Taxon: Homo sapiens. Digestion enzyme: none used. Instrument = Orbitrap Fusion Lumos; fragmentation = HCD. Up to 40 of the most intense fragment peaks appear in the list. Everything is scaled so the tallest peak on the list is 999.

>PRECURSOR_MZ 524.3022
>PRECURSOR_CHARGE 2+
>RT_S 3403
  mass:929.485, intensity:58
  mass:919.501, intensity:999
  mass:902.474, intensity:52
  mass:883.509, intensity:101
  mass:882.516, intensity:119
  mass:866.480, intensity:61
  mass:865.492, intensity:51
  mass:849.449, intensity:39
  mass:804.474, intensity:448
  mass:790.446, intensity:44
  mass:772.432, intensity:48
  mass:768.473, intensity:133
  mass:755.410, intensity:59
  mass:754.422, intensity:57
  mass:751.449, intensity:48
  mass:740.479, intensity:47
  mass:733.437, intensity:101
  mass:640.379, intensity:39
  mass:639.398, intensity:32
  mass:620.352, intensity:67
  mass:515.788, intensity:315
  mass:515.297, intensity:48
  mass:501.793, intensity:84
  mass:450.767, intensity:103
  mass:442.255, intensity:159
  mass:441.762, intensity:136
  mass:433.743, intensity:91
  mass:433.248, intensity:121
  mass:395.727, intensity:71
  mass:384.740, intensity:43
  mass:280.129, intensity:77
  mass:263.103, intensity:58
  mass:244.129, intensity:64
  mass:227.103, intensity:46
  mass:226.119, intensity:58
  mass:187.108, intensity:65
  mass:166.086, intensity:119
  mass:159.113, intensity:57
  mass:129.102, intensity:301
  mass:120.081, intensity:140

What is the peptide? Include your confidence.
KDALRALNF - 99%

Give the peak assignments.
imm(F) at 120.081; y1 at 166.086; b2-H2O at 226.119; b2-NH3 at 227.103; b2 at 244.129; y2-NH3 at 263.103; y2 at 280.129; b7(2+) at 384.740; b8-NH3(2+) at 433.248; b8(2+) at 441.762; precursor-H2O(2+) at 515.297; precursor-NH3(2+) at 515.788; y5 at 620.352; y6 at 733.437; a7 at 740.479; b7-NH3 at 751.449; b7 at 768.473; y7 at 804.474; b8-NH3 at 865.492; b8 at 882.516; y8-NH3 at 902.474; y8 at 919.501

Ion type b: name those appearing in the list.
b2, b7 and b8.

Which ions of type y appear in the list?
y1, y2, y5, y6, y7 and y8.

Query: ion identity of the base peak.
m/z: 919.501 | Ion: y8 | Description: the last 8 residues (DALRALNF), charge 1+

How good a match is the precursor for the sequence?
The error is +2.4 ppm relative to the theoretical m/z of 524.3009.